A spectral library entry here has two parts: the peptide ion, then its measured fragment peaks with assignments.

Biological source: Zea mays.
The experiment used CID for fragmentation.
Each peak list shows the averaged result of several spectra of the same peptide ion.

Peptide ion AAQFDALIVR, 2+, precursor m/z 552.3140
231.109 (4),
259.103 (2),
271.135 (7) <b3>,
274.181 (5) <y2>,
300.150 (2) <internal DAL>,
334.133 (3) <internal FDA>,
373.143 (2),
374.128 (8),
387.265 (17) <y3>,
391.155 (2) <internal QFD>,
417.170 (3),
418.202 (2) <b4>,
445.164 (9),
447.216 (2) <internal FDAL>,
472.264 (21) <y8-H2O^2>,
481.268 (3) <y8^2>,
500.347 (22) <y4>,
508.273 (2) <y9-NH3^2>,
521.778 (2),
533.227 (2) <b5>,
558.249 (5),
560.300 (3),
571.383 (40) <y5>,
664.295 (10),
671.330 (2),
673.370 (5),
674.370 (6),
686.409 (76) <y6>,
763.362 (15),
775.418 (8),
833.476 (100) <y7>,
861.433 (3),
862.430 (15),
889.442 (9),
890.443 (16),
944.507 (23) <y8-NH3>,
961.534 (24) <y8>,
975.510 (3),
1003.526 (5),
1032.570 (3) <y9>
Posterior probability: 99%

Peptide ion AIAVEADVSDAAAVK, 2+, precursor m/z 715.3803
256.160 (35) <b3>,
327.233 (18) <a4>,
355.227 (22) <b4>,
371.185 (17) <internal AVEA>,
459.285 (14) <y5>,
484.269 (16) <b5>,
486.212 (18),
555.307 (8) <b6>,
574.309 (15) <y6>,
661.342 (64) <y7>,
670.332 (11) <b7>,
706.369 (11) <prec-H2O^2>,
760.409 (31) <y8>,
830.336 (13),
875.435 (68) <y9>,
946.470 (100) <y10>,
1057.502 (10) <y11-H2O>,
1075.513 (92) <y11>,
1174.581 (27) <y12>,
1245.620 (24) <y13>
Posterior probability: 99%